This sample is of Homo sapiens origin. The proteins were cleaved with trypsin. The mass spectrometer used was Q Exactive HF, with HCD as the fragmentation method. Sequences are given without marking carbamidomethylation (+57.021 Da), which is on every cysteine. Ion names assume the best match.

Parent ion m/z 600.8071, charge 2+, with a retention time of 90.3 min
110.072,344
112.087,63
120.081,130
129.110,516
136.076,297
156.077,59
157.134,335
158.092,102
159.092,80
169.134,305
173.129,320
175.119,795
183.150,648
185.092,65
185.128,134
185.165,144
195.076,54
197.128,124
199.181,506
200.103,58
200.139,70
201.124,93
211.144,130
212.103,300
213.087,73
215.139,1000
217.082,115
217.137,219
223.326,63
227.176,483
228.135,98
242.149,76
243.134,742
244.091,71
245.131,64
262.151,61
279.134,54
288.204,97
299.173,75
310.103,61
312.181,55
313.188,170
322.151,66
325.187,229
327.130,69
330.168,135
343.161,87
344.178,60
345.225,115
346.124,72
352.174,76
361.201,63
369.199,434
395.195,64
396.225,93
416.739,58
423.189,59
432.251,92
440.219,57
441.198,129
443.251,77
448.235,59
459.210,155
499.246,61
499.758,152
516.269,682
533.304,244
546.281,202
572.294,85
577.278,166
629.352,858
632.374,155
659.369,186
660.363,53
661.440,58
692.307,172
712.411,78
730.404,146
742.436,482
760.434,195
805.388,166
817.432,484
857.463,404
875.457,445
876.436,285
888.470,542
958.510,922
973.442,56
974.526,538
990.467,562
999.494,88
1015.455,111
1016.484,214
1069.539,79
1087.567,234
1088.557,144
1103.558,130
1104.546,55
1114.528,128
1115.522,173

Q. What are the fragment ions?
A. 112.09 -> immonium R-NH3, 158.09 -> y1-NH3, 175.12 -> y1, 183.15 -> a2, 211.14 -> b2, 325.19 -> b3, 396.23 -> b4, 448.24 -> y3, 577.28 -> y4, 692.31 -> y5, 805.39 -> y6, 876.44 -> y7, 973.44 -> y8-NH3, 990.47 -> y8, 1103.56 -> y9

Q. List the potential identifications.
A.
1. PINALDELCR [confident, 99%]

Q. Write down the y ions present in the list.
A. y1, y3, y4, y5, y6, y7, y8 and y9.

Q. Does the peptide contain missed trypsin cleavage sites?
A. There are none.

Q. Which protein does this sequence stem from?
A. Phosphatidylinositol 3,4,5-trisphosphate-dependent Rac exchanger 1 protein (PREX1, Q8TCU6), residues 1535 to 1544.